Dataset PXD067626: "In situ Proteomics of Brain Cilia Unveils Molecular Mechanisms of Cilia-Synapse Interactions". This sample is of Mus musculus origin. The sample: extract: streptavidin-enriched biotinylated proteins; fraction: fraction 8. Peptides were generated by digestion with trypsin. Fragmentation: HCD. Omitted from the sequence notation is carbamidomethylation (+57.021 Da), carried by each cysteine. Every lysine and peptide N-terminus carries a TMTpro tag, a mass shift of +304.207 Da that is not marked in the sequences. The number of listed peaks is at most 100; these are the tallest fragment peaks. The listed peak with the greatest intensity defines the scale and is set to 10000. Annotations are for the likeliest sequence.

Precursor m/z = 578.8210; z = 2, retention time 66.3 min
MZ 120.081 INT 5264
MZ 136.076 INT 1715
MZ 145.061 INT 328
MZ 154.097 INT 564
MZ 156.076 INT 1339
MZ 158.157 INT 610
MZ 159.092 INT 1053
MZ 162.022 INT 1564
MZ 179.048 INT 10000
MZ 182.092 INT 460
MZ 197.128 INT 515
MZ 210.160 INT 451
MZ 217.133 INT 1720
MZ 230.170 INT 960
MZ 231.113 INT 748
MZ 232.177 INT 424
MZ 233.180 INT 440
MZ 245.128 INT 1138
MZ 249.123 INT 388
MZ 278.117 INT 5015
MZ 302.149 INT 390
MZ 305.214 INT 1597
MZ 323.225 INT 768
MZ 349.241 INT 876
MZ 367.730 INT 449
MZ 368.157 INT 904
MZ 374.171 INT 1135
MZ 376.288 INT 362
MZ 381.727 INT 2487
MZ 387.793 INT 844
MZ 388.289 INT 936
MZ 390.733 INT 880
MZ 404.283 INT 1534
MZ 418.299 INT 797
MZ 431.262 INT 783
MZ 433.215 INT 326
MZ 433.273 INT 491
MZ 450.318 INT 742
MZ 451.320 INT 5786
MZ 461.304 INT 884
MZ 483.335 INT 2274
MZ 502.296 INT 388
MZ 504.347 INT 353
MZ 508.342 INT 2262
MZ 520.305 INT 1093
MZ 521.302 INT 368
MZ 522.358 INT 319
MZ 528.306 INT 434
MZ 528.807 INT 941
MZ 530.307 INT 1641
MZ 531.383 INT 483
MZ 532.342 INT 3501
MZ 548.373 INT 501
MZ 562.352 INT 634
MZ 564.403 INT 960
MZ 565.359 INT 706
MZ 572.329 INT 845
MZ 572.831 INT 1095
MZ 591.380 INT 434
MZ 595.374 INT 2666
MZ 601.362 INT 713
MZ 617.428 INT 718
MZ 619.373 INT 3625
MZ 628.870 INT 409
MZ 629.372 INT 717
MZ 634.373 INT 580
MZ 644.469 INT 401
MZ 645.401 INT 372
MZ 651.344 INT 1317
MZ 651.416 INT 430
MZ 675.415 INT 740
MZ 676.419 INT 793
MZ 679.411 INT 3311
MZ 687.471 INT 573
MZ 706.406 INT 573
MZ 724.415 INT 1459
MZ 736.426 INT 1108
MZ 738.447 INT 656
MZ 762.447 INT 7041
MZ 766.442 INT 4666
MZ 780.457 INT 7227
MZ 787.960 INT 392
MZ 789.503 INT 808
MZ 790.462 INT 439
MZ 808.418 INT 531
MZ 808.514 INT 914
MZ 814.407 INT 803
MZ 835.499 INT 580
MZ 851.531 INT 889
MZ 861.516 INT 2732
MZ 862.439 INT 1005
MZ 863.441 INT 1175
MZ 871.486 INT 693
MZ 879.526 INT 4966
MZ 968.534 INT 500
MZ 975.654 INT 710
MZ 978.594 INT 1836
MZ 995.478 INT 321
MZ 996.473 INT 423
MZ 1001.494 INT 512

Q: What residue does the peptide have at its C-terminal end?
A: Cysteine (C)

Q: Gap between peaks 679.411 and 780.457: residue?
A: Gap: 101.046 | Match: threonine (T) | Residue mass: 101.048

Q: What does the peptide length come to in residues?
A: The peptide is 8 residues long.

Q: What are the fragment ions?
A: y(1) = 179.048 | y(2) = 278.117 | b(1) = 404.283 | b(2) = 461.304 | b(3) = 532.342 | b(4) = 679.411 | b(5) = 780.457 | b(6) = 879.526 | b(7) = 978.594 | b(5)-H2O = 762.447 | b(6)-H2O = 861.516 | a(1) = 376.288 | a(3) = 504.347 | a(4) = 651.416 | a(6) = 851.531 | Imm-F = 120.081 | tag ion = 305.214

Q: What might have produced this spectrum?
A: VGAFTVVC
Confidence: firm, 99%

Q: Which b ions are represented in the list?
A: b1, b2, b3, b4, b5, b6 and b7.

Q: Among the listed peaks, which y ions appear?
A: y1 and y2.